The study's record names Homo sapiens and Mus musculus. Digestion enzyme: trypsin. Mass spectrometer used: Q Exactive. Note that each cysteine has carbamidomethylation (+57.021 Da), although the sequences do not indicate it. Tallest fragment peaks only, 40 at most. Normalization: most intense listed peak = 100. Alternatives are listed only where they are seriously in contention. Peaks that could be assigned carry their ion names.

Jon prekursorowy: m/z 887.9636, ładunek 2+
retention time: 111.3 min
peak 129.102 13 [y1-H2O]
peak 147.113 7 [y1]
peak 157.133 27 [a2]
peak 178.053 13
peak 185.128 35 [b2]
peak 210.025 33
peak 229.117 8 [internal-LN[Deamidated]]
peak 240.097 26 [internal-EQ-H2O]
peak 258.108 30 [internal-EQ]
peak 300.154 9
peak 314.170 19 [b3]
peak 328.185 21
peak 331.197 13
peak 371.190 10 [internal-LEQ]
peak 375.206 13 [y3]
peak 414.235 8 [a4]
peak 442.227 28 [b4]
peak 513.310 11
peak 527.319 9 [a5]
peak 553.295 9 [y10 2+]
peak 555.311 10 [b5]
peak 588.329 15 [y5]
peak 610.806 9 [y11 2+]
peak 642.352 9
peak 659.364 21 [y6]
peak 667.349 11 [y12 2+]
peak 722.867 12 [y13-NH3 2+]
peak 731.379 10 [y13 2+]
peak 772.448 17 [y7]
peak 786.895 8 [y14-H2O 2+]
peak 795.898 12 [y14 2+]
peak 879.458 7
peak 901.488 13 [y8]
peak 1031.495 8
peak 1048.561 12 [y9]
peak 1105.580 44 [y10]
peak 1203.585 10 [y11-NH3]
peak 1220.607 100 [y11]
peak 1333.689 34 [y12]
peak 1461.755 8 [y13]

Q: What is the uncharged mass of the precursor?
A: 1773.913 Da. Working: subtract the proton mass 1.00728 from the m/z, then multiply by 2.

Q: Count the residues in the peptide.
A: Peptide length = 16 residues.

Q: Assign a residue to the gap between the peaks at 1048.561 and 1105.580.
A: Gap: 57.019 | Match: glycine (G) | Residue mass: 57.021

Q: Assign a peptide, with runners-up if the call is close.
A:
#1 ALEQLN[Deamidated]GFELAGRPMK [0.99]

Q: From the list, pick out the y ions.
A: y1, y3, y5, y6, y7, y8, y9, y10, y11, y12, y13 and y14.

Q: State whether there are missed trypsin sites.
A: Count: 0.

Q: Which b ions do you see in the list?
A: b2, b3, b4 and b5.

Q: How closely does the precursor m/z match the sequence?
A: The deviation from the calculated m/z of 887.9615 is +2.4 ppm.